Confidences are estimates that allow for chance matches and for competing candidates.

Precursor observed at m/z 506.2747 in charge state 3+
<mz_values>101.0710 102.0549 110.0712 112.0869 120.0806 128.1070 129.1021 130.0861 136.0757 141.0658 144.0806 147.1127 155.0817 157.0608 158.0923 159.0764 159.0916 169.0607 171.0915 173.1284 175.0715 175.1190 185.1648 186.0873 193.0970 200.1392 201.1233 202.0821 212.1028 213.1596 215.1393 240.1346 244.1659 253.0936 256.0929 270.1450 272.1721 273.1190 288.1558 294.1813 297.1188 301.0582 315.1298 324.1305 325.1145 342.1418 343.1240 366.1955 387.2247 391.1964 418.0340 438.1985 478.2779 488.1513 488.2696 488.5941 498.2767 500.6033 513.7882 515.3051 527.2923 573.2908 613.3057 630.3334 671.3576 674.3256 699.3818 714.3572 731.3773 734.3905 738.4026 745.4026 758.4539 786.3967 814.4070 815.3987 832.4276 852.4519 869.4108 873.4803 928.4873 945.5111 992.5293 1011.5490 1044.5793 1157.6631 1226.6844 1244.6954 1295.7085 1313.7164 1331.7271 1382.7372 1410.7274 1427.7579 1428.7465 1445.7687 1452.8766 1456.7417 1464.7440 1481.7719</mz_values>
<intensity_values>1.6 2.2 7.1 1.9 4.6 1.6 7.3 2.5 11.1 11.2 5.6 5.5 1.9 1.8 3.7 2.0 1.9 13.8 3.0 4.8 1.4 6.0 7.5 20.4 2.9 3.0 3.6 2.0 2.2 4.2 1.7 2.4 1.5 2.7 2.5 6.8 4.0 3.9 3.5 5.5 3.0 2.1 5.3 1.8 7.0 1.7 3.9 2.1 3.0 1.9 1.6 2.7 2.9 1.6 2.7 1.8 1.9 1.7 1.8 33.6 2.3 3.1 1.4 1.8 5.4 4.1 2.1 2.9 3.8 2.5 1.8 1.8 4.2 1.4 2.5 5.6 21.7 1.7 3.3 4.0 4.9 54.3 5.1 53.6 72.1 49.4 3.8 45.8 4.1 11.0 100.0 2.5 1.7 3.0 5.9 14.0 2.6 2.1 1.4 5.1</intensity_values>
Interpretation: ANSSLVLTTDSRPR [0.99]
PTMs: none | Formula: C62H109N21O23 | Explained intensity: 69% | Bonds covered: 12 of 13 | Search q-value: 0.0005 | Order taken from the database: S11-R12
Marked peaks: y12 = 1331.7271, y9 = 1044.5793, y8 = 945.5111, y10 = 1157.6631, y11 = 1244.6954, y4 = 515.3051, y7 = 832.4276, b2 = 186.0873, y13 = 1445.7687, b2-NH3 = 169.0607, y12-H2O = 1313.7164, int. LV-CO = 185.1648, int. SSL-H2O = 270.1450, y1 = 175.1190, y13-NH3 = 1428.7465, y7-NH3 = 815.3987, y8-NH3 = 928.4873, int. SL-CO = 173.1284, int. LV = 213.1596, y2 = 272.1721, b4-NH3 = 343.1240, b3 = 273.1190, y11-H2O = 1226.6844, y6 = 731.3773, a2 = 158.0923, int. SL = 201.1233, int. SSL = 288.1558, y13-H2O = 1427.7579, int. SSLV = 387.2247, y6-NH3 = 714.3572, b3-NH3 = 256.0929, y6²⁺ = 366.1955, int. NS = 202.0821, y4-NH3 = 498.2767, imm. R-NH3 = 112.0869, int. SS-H2O = 157.0608, y5 = 630.3334, y9-H2O²⁺ = 513.7882, p-NH3³⁺ = 500.6033, b4-H2O = 342.1418, int. LT = 215.1393, y5-NH3 = 613.3057, int. SS = 175.0715

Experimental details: The sample analysed here came from Nicotiana benthamiana. Recorded for this sample: material: leaf nuclear fractions and isolated Cajal bodies; extract: fluorescence-activated sorted nuclei and particles, crosslink reversed; method: label-free, Orbitrap Exploris 480, top20 HCD; pooled peak list. The digest was prepared with trypsin. Peaks come from MaxQuant's processed lists, in which most multiply charged fragments are given as 1+.